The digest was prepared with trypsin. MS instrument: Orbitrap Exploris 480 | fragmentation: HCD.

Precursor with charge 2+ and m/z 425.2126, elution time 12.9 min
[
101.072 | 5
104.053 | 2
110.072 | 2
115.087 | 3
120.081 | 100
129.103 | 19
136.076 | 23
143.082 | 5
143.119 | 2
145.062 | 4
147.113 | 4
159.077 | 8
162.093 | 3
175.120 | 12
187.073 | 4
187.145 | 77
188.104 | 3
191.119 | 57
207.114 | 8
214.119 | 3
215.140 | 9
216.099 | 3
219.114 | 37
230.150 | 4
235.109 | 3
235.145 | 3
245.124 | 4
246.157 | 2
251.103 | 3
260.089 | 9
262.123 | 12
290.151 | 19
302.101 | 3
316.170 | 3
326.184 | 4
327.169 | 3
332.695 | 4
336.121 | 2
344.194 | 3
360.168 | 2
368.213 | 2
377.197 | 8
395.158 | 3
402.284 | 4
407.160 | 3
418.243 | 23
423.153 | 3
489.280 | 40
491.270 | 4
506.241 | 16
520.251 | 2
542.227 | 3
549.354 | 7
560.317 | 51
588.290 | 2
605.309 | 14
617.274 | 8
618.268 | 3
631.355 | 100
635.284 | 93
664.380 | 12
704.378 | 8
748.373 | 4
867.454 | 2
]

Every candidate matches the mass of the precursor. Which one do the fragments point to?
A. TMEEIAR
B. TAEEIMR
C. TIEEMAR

Answer: C

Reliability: 99%
Annotated peaks:
ion	m/z
y1	175.120
y2	246.157
y3	377.197
y4	506.241
y5	635.284
y6	748.373
b2	215.140
y3-NH3	360.168
y5-H2O	617.274
a2	187.145
imm(M)	104.053
Probably mixed in: AFAAAGVSR/2 at m/z 425.24, with b2 219.114, b3 290.151, y4 418.243, y5 489.280, y6 560.317, y7 631.355